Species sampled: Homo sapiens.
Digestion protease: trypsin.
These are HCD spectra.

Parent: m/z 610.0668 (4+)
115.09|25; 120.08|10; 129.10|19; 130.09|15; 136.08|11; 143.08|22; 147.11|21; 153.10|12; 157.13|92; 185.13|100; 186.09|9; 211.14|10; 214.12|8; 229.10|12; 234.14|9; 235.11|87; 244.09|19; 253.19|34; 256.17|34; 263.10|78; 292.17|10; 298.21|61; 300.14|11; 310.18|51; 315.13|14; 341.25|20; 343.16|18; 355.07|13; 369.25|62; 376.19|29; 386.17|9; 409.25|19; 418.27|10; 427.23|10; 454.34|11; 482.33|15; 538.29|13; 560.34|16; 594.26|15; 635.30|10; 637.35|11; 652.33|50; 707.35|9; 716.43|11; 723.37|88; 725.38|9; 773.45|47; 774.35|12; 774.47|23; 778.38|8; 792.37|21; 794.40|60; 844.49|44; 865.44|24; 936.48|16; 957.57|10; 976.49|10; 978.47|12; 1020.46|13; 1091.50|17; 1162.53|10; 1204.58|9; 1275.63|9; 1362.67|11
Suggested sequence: LAIALGDAVNHPTPMAAAANEVYK
Certainty: near certain
Modified residues: none; Chemical formula: C108H173N29O33S; Calculated monoisotopic mass: 2436.2471 Da; Error: -3.7 ppm; Intensity explained: 62%; Source protein: Cytokine-like nuclear factor N-PAC (GLYR1, Q49A26); Location: 509-532; Stretches of unproven order: L1-A2, G6-H11, P12-T13, P14-M15
Peak identities: 115.09 (internal AA-28); 129.10 (y1-18); 130.09 (y1-17); 136.08 (imm Y); 143.08 (internal AA); 147.11 (y1); 157.13 (a2); 185.13 (b2); 186.09 (internal AN); 214.12 (internal VN); 229.10 (internal PM); 244.09 (internal NE); 256.17 (internal AIA); 292.17 (y2-18); 298.21 (b3); 300.14 (internal PMA); 310.18 (y2); 315.13 (internal ANE); 341.25 (a4); 343.16 (internal NEV); 369.25 (b4); 386.17 (internal AANE); 409.25 (y3); 454.34 (a5); 482.33 (b5); 538.29 (y4); 635.30 (y5-17); 637.35 (b13^2+); 652.33 (y5); 723.37 (y6); 794.40 (y7); 865.44 (y8); 936.48 (y9); 978.47 (y19^2+); 1362.67 (y13)